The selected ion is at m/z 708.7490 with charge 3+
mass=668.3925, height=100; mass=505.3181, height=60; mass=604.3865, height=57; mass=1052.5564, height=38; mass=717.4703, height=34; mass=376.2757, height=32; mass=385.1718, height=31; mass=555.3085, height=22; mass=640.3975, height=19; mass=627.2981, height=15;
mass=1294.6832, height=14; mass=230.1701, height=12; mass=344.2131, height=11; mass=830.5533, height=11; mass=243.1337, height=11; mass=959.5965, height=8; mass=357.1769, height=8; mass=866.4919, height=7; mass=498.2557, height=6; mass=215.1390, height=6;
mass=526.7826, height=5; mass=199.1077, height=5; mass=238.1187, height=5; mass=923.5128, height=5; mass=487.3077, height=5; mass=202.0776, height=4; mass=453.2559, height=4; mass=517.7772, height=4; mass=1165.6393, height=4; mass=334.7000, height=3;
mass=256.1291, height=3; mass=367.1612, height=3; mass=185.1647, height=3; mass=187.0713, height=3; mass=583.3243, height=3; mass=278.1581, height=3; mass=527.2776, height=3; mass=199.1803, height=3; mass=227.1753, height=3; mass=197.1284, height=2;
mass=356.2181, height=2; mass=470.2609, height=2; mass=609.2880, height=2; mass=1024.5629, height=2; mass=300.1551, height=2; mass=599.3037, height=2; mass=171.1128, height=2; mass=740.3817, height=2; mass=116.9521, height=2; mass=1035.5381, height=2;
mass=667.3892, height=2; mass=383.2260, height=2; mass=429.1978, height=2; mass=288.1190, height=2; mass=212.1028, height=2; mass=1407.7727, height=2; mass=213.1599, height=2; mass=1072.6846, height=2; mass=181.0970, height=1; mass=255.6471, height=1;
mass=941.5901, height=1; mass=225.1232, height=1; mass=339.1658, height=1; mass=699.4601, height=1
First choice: [+229.1629]-NPNIPTGEIELLVEK[+229.1629] (0.50); or [+229.1629]-NPNIPTGEIEILVEK[+229.1629] (0.50)
The I/L forms fit the peaks equally well.
Measured neutral mass: 2123.225 Da
Assignments (top candidate):
668.39,b4
505.32,y2
604.39,y3
1052.56,b8
717.47,y4
376.28,y1
385.17,PTGE internal
555.31,b3
640.40,a4
627.30,PTGEIE internal
1294.68,b10
230.17,whole tag
344.21,b1
830.55,y5
243.13,EI internal
959.60,y6
866.49,b6
498.26,PTGEI internal
215.14,EI-CO internal
199.11,PT internal
238.12,PTG-H2O internal
923.51,b7
487.31,y2-H2O
1165.64,b9
256.13,PTG internal
185.16,LV-CO internal
187.07,GE internal
199.18,LL-CO internal
227.18,LL internal
356.22,IEL internal
1024.56,a8
300.16,GEI internal
171.11,PT-CO internal
1035.54,b8-NH3
429.20,GEIE internal
288.12,TGE internal
212.10,PN internal
1407.77,b11
213.16,LV internal
1072.68,y7
181.10,PT-H2O internal
941.59,y6-H2O
225.12,EI-H2O internal
699.46,y4-H2O

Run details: In terms of species, the sample is from Chryseobacterium sp. P567. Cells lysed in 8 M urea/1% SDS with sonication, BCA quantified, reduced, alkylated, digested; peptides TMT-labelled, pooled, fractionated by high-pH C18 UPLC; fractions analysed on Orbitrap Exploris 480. The sample: strain: WX1; material: cells; time: 24 h; medium: doxycycline degradation medium. Cleaved with trypsin. Spectra were recorded on Orbitrap Exploris 480 using HCD fragmentation.